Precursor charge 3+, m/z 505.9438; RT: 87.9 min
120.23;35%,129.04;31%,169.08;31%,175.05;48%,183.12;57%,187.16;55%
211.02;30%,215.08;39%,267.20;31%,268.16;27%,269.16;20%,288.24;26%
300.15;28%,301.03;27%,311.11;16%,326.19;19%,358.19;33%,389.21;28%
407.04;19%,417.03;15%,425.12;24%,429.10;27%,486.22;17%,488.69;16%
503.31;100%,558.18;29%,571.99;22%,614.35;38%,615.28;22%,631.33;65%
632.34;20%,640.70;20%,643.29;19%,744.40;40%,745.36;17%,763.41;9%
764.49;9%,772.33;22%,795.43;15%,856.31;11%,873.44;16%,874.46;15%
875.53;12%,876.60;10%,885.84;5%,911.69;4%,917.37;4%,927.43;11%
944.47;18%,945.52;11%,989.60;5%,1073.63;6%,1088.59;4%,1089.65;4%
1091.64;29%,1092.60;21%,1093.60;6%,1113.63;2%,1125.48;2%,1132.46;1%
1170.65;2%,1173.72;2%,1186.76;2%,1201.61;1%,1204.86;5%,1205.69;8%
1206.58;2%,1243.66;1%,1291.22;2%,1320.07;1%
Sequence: VDPLFAELQNTIR
P(correct): 99%
Modifications: none; Calculated mass: 1514.8093 Da; Error: +0.2 ppm; Share of listed intensity explained: 49%; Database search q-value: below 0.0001
Peak assignments: 175.05 y1 | 288.24 y2 | 389.21 y3 | 503.31 y4 | 631.33 y5 | 744.40 y6 | 873.44 y7 | 944.47 y8 | 1091.64 y9 | 215.08 b2 | 425.12 b4 | 643.29 b6 | 772.33 b7 | 486.22 y4-NH3 | 927.43 y8-NH3 | 1073.63 y9-H2O | 187.16 a2 | 120.23 immonium F | 632.34 y5 M+1 | 745.36 y6 M+1 | 945.52 y8 M+1 | 1092.60 y9 M+1

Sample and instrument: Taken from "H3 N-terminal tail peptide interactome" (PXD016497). Origin (species): Xenopus laevis. Experimental condition: material: egg extract; extract: biotinylated H3.3 N-terminal tail peptide pull-down, streptavidin beads. Digestion: trypsin. MS/MS on Orbitrap Fusion, fragmentation by HCD. Low-resolution MS/MS; allow 0.5 m/z on fragment masses.